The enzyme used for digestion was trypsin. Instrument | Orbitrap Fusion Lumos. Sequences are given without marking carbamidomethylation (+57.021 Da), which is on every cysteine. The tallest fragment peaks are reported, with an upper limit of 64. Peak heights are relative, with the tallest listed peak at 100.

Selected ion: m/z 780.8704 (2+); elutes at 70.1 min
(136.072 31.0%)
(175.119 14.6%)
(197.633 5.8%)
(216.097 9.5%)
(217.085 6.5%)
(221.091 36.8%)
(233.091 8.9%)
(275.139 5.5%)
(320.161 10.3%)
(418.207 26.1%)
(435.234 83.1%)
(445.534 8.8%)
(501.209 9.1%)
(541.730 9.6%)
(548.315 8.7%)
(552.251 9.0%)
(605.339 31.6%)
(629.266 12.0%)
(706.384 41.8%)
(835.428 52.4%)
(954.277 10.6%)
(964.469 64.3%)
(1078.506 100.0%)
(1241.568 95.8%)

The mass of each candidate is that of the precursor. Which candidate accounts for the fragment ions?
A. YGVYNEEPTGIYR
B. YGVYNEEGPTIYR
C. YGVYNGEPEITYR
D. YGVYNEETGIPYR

D, YGVYNEETGIPYR. Matches among the b and y ions: 8 for A, 8 for B, 6 for C and 11 for D.

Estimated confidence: 0.99
Peak identities: 175.119 (y1); 221.091 (b2); 320.161 (b3); 418.207 (y3-NH3); 435.234 (y3); 548.315 (y4); 605.339 (y5); 706.384 (y6); 835.428 (y7); 964.469 (y8); 1078.506 (y9); 1241.568 (y10)